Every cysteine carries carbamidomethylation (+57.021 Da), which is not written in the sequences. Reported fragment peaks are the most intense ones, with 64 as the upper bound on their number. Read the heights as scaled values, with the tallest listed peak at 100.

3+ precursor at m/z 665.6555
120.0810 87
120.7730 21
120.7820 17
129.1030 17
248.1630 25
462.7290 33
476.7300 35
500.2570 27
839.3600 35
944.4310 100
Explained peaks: {"944.4310": "y8", "120.0810": "Imm-F", "476.7300": "b8²⁺", "839.3600": "b7", "248.1630": "y2", "129.1030": "y1-H2O"}
Best hit: SGFIHHCLVSDLEHDTK, good, 90%
Monoisotopic mass: 1993.9316 Da
Mass error: +6.5 ppm
Bond coverage: 4 of 16
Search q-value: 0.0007
Stretches of unproven order: S1-C7, S10-D15, T16-K17

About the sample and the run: This sample is of Arabidopsis thaliana origin. Conditions of this sample: strain: Col-0; genotype: wild type; material: seedlings (cotyledons); treatment: lincomycin; time: 6 days after sowing; extract: soluble protein fraction. Digest: trypsin. Instrument = Q Exactive.